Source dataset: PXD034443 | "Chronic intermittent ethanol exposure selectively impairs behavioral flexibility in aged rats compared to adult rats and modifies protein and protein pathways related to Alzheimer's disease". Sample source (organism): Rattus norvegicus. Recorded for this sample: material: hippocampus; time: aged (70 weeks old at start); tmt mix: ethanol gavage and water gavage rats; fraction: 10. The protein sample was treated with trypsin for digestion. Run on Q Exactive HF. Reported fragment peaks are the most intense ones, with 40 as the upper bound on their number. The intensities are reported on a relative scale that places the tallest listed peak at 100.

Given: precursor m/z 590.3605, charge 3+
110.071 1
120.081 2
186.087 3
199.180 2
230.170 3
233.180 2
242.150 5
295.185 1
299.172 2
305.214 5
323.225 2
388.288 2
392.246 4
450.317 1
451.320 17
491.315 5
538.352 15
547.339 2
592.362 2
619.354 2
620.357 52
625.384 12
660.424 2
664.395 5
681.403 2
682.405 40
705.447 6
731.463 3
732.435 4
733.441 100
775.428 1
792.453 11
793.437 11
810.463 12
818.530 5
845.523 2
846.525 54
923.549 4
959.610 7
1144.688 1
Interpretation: (+304.21)-SVELIIQGSSK(+304.21)
Confidence: 0.99
Share of listed intensity explained: 92%; Source protein: Vascular cell adhesion protein 1 (Vcam1, P29534); Residues: 591-601; Taxon: Rattus norvegicus; Residues whose order the peaks leave open: none
Annotation:
110.071 1 ?
120.081 2 ?
186.087 3 int. QG
199.180 2 ?
230.170 3 ?
233.180 2 ?
242.150 5 int. IQ
295.185 1 ?
299.172 2 int. IQG
305.214 5 whole tag
323.225 2 ?
388.288 2 ?
392.246 4 b1
450.317 1 ?
451.320 17 y1
491.315 5 b2
538.352 15 y2
547.339 2 ?
592.362 2 a3
619.354 2 ?
620.357 52 b3
625.384 12 y3
660.424 2 ?
664.395 5 y4-H2O
681.403 2 ?
682.405 40 y4
705.447 6 a4
731.463 3 ?
732.435 4 ?
733.441 100 b4
775.428 1 ?
792.453 11 y5-H2O
793.437 11 y5-NH3
810.463 12 y5
818.530 5 a5
845.523 2 ?
846.525 54 b5
923.549 4 y6
959.610 7 b6
1144.688 1 b8